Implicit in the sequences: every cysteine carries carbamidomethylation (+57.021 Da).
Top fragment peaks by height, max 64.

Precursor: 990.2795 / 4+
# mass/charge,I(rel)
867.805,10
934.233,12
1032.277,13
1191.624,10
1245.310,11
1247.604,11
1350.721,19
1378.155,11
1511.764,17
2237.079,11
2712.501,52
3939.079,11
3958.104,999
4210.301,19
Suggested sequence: ILTGDHVNHLIHLIYDLGVAPHIGLPANANLEEFNK (0.60); alternatively something else (0.40)
Labelled peaks: y22^2+ = 1191.624, b12 = 1350.721, y14-H2O = 1511.764, b25 = 2712.501, precursor = 3958.104

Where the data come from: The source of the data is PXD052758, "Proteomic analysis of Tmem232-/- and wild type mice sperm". Organism of origin: Mus musculus. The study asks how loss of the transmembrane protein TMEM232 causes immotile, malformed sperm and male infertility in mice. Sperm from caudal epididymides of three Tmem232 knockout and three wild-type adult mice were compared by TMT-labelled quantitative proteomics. Experimental condition: material: sperm from caudal epididymis; time: 8 weeks old; multiplexed genotypes: Tmem232 knockout and wild type. Proteins were proteolysed with trypsin. Note that the instrument was timsTOF Pro. The software merged each recognised isotope cluster into one peak at charge 1.